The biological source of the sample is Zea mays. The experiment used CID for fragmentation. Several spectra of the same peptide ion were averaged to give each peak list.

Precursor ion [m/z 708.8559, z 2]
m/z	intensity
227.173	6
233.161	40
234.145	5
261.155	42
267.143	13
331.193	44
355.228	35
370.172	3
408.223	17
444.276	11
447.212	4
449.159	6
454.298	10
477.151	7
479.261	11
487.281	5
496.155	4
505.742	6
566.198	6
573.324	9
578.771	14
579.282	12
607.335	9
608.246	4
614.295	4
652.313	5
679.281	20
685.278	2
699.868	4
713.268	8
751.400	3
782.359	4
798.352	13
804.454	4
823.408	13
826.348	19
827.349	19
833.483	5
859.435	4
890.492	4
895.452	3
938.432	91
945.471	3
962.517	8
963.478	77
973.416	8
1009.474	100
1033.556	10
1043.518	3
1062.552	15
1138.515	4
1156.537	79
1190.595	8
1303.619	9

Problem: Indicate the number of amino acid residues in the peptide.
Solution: A total of 12 residues.

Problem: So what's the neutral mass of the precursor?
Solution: 1415.697 Da [(m/z − 1.00728) × 2].

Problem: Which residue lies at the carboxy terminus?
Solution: Lysine (K)

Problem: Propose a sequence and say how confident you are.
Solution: IFFAN(+0.98)DTYLPSK
Certainty: 0.99

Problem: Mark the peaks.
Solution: a2 233.161, y2 234.145, b2 261.155, y3 331.193, b3 408.223, y4 444.276, int(FAN(+0.98)D) 449.159, b4 479.261, y10++ 578.771, y10++ 13C 579.282, y5 607.335, y11++ 652.313, y7 823.408, y8 938.432, b8 973.416, y9 1009.474, y10-H2O 1138.515, y10 1156.537, y11 1303.619

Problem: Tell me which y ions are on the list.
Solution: y2, y3, y4, y5, y7, y8, y9, y10 and y11.

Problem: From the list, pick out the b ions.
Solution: b2, b3, b4 and b8.

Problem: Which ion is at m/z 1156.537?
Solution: What appears at m/z 1156.537 is y10, namely the last 10 residues (FANDTYLPSK), charge 1+.